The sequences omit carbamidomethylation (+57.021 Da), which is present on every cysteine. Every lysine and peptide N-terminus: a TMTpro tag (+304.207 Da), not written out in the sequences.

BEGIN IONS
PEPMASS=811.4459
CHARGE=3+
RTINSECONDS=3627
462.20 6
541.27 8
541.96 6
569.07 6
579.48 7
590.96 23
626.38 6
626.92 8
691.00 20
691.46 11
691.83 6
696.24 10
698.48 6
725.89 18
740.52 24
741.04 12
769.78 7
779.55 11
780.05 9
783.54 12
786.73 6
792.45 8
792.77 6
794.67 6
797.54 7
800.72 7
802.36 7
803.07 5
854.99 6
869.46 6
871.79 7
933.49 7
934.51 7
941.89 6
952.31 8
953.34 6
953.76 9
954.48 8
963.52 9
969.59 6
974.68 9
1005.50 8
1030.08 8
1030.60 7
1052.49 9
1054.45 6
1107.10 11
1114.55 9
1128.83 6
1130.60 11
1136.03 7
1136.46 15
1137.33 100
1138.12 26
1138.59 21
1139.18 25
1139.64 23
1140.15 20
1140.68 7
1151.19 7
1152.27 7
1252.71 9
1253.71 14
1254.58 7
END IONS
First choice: KVSASVAEVQEQYTER
Probability correct: 0.99
Monoisotopic mass: 2431.3204 Da
Bonds covered: 4 of 15
Source protein: Inverted formin-2 (INF2, Q27J81)
Residues: 853-868
Taxon: Homo sapiens
Explained peaks: 590.96 -> b6++; 691.00 -> b8++; 696.24 -> y5+; 740.52 -> b9++; 1052.49 -> y8+; 1252.71 -> y10+

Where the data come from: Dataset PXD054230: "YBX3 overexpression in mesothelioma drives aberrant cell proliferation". This sample is of Homo sapiens origin. Conditions of this sample: material: cultured cells; mixed conditions: mesothelioma patient-derived cell lines 7T, 8T, 13T and healthy primary control cells. Digestion was done with trypsin. Peptides were fragmented with CID and the spectra were recorded on Orbitrap Fusion Lumos. Fragment tolerance: 0.5 m/z.